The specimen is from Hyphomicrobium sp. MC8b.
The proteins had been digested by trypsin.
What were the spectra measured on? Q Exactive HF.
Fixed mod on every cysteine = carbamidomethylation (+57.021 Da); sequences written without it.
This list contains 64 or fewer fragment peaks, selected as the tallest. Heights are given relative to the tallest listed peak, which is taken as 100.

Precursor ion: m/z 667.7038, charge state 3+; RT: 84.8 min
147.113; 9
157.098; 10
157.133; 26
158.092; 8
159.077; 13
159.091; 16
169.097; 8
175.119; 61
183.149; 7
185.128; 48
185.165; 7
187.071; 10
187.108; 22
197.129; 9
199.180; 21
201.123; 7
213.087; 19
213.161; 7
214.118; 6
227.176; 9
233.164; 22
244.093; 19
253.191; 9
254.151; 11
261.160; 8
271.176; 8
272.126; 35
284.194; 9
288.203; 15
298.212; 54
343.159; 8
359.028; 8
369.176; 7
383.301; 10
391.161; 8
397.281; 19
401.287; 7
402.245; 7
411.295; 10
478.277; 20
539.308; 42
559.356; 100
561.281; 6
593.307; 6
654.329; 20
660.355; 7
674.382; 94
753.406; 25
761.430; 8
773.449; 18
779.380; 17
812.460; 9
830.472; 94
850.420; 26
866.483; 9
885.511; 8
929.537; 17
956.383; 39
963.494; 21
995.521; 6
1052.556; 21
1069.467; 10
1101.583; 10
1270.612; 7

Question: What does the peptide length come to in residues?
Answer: 19 residues.

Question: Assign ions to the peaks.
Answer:
ion	m/z
y1	175.12
y2	288.20
y3	401.29
y5	559.36
y6	674.38
y7	773.45
y8	830.47
y9	929.54
y11	1101.58
b2	185.13
b3	298.21
b4	411.30
y1-NH3	158.09
y2-NH3	271.18
y8-H2O	812.46
a2	157.13
a4	383.30
internal VG	157.10
internal GT	159.08
internal IV-CO	185.17
internal LI-CO	199.18
internal IV	213.16
internal VN	214.12
internal LI	227.18
internal NE	244.09
internal GDV	272.13
internal VNE	343.16
internal NEF	391.16
internal ALIV	397.28

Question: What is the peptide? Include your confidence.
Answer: LALIVNEFGDVGVDGTILR (very strong)